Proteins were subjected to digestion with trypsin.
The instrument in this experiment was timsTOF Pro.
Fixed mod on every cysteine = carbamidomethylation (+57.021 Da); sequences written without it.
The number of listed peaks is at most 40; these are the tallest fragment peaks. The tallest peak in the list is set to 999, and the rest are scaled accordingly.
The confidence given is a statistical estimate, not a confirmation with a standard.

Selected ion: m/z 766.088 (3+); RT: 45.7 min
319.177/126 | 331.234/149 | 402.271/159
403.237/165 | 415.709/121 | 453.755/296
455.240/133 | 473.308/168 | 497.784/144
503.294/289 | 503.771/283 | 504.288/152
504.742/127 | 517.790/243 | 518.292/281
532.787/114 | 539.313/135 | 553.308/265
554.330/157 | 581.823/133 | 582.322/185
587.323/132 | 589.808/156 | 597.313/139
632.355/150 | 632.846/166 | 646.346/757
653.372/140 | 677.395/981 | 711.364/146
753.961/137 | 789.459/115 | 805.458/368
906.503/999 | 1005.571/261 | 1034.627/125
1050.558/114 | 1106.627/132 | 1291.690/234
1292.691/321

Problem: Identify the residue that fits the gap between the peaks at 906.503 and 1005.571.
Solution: Spacing 99.068 -> valine (V), residue mass 99.068.

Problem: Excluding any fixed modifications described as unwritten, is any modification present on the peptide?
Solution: None to report.

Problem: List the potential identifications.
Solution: VVGFHILGPNAGEVTQGFAAALK, 0.99

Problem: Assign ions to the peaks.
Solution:
331.234,y3
402.271,y4
403.237,b4
453.755,y9 2+
455.240,internal-GFHI
473.308,y5
503.294,y10 2+
517.790,b10 2+
518.292,b10 2+ isotope
553.308,b11 2+
581.823,b12 2+
582.322,b12 2+ isotope
587.323,y12-H2O 2+
646.346,b13 2+
653.372,b6
677.395,y7
805.458,y8
906.503,y9
1005.571,y10
1291.690,b13
1292.691,b13 isotope

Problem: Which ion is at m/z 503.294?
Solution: The ion at m/z 503.294 is y10 2+, corresponding to the last 10 residues (VTQGFAAALK), charge 2+.

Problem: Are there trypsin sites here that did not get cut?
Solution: No.

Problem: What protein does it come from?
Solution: Thioredoxin reductase 1, cytoplasmic (JEQ12_014746, A0A836D836), residues 852 to 874; it is shared, with other genes numbering 1.

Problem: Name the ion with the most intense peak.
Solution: The annotation at m/z 906.503 is y9, which stands for the last 9 residues (TQGFAAALK), charge 1+.